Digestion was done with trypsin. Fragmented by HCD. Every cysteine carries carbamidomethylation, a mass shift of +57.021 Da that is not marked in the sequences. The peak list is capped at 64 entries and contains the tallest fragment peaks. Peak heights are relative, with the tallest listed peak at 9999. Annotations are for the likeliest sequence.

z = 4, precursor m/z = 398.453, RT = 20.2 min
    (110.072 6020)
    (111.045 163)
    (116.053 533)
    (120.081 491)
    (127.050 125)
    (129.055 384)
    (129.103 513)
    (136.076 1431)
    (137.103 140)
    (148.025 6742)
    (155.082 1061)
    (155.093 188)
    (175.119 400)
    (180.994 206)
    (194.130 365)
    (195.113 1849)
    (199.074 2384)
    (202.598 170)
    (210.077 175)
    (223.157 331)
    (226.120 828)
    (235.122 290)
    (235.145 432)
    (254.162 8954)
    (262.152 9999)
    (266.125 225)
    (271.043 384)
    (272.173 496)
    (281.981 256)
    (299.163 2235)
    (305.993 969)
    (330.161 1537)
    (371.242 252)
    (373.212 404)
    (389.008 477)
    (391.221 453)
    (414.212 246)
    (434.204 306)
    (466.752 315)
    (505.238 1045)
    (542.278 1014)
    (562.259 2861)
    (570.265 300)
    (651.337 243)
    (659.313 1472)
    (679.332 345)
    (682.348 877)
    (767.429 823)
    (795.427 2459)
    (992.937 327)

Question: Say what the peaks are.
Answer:
175.119	y1
262.152	y2
434.204	y4
505.238	y5
562.259	y6
659.313	y7
330.161	y7²⁺
266.125	y8³⁺
254.162	b2
391.221	b3
682.348	b5
795.427	b6
466.752	b7²⁺
373.212	b3-H2O
767.429	a6
155.082	internal PG
226.120	internal PGA
235.122	internal PH
414.212	internal YLH
542.278	internal HQYL
110.072	immonium H
136.076	immonium Y

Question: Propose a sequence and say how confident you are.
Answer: RPHQYLHPGAGDSR
Probability correct: 99%

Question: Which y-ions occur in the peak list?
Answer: y1, y2, y4, y5, y6, y7 and y8.